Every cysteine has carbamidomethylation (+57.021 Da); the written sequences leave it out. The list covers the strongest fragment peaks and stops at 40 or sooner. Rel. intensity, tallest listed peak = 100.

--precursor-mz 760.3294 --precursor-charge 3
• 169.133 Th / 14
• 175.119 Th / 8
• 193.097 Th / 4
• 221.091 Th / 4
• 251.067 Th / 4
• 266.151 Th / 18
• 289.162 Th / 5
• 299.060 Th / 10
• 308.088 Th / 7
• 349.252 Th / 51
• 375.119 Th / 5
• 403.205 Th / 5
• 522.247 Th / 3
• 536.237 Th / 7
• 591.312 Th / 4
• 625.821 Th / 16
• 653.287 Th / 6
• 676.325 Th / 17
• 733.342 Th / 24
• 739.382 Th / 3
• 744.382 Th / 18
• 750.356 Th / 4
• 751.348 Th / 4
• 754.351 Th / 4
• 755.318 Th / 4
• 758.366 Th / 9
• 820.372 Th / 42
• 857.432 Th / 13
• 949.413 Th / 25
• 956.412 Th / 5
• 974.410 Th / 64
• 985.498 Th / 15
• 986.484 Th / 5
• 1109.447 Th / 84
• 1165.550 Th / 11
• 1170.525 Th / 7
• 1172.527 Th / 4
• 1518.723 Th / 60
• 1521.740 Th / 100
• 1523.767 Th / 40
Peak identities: y10 = 1109.447, b9 = 974.410, y8 = 820.372, y9 = 949.413, y7 = 733.342, y6 = 676.325, y1 = 175.119, b11 = 1170.525, b10++ = 536.237, y12++ = 653.287, b9-H2O = 956.412, y3 = 289.162, y4 = 403.205, a2 = 193.097, b2 = 221.091
Candidate: GYIGTHCGQPVCESGCLNGGR (confident, 99%)
Modifications: only the fixed ones; Theoretical neutral mass: 2277.9678 Da; Organism: Homo sapiens; Observed mass: 2277.966 Da

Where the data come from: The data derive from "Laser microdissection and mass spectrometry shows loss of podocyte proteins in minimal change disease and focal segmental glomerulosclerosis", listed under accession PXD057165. Organism(s): Homo sapiens. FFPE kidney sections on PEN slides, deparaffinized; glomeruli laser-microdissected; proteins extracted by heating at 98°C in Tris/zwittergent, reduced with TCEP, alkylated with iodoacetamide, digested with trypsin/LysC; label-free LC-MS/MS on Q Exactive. Sample conditions: material: kidney glomeruli (laser-microdissected, FFPE biopsy); clinical group: primary focal segmental glomerulosclerosis. Digested with trypsin. The measurements were made on Q Exactive.